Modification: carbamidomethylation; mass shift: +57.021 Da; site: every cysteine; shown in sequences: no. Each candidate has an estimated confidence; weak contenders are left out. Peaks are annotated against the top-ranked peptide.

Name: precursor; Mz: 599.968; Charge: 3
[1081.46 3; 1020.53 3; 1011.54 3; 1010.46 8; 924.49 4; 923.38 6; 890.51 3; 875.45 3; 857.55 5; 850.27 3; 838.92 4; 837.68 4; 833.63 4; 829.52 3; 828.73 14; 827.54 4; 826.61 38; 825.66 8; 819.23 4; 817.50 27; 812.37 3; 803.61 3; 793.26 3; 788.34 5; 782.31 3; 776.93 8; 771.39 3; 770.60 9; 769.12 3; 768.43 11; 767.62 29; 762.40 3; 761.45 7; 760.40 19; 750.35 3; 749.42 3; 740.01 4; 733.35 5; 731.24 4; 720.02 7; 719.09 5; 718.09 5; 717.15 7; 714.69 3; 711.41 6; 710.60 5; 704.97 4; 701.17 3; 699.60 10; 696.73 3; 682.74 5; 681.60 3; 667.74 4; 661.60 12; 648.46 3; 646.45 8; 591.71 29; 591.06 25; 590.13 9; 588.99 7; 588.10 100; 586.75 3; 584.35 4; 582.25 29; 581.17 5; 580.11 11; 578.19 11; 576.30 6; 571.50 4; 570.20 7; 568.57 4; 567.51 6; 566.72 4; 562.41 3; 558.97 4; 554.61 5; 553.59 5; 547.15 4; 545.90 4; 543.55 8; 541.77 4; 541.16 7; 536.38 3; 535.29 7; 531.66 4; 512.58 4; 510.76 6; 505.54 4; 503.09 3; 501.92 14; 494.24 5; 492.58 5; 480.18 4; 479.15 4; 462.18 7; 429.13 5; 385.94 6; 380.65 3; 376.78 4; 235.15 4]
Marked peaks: 591.71: y11^2, 646.45: y6, 760.40: y7, 761.45: y7+i, 788.34: b9, 817.50: b17-H2O^2, 826.61: b17^2, 828.73: y16^2, 875.45: b10, 923.38: y8, 1010.46: y9, 1011.54: y9+i, 1081.46: y10
First choice: AATSATLTASYNDLDGVK [confident]
Formula: C76H124N20O30 | Intensity explained: 22% | Bonds covered: 8 of 17 | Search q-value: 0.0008 | Species: Ceratopteris richardii | Precursor neutral mass: 1796.882 Da

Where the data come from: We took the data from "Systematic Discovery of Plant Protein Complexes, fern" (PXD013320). The sample comes from Ceratopteris richardii. Recorded for this sample: run type: fraction series; material: frond extract; extract: native extract, size exclusion chromatography. Protease used: trypsin. Analysis was carried out on Orbitrap Fusion. Expect fragment mass errors of up to 0.5 m/z.